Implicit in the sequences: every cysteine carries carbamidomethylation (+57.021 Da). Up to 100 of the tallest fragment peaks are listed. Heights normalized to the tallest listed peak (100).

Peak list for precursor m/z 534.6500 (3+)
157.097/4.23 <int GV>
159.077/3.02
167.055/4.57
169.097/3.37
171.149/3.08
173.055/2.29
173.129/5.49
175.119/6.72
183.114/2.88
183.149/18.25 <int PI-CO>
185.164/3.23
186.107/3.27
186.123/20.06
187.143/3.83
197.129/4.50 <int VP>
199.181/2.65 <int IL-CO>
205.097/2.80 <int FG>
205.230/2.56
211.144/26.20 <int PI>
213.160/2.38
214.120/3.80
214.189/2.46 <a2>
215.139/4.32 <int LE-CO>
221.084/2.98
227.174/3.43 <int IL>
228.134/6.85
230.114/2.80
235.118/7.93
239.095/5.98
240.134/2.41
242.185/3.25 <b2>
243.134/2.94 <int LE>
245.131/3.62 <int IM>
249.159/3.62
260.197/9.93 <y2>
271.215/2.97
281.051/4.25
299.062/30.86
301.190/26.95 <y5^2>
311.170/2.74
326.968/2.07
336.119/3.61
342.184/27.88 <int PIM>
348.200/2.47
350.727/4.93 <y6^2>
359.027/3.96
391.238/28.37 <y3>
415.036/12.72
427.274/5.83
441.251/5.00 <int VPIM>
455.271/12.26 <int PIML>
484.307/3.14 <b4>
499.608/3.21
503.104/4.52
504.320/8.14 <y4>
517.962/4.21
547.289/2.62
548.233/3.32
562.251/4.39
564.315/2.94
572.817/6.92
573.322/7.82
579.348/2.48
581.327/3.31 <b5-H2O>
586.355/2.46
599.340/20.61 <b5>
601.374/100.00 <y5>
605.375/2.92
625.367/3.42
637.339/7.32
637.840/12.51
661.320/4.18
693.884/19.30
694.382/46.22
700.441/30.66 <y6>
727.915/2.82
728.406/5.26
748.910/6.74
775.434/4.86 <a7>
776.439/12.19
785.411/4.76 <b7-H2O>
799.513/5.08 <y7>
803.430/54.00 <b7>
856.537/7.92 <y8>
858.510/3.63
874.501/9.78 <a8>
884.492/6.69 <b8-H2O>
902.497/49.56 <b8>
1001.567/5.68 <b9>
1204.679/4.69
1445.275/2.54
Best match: KILEDFGVVPIMLK
Confidence: 0.99
Mods: none; Elemental formula: C76H128N16O19S; Theoretical neutral mass: 1600.9262 Da; Precursor mass error: +1.2 ppm; Share of listed intensity explained: 59%; Backbone bonds with an ion: 10 of 13; From protein: Bifunctional phosphoglucose/phosphomannose isomerase (aq_750, O66954); Precursor neutral mass: 1600.928 Da; Residues whose order the peaks leave open: K1-I2, L3-E4, L13-K14

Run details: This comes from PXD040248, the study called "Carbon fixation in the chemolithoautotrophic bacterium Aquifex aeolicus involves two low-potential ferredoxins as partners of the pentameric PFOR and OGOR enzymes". Taxonomy: Aquifex aeolicus. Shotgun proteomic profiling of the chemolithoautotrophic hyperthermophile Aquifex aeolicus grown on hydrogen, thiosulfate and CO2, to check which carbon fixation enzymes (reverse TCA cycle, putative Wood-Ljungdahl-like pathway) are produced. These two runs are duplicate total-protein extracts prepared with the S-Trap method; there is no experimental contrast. The sample: strain: VF5; material: cells; medium: SME mineral medium with H2/CO2 and thiosulfate; time: late exponential phase; extract: soluble fraction. Digestion of the proteins employed trypsin. Spectra from Q Exactive, fragmentation method HCD.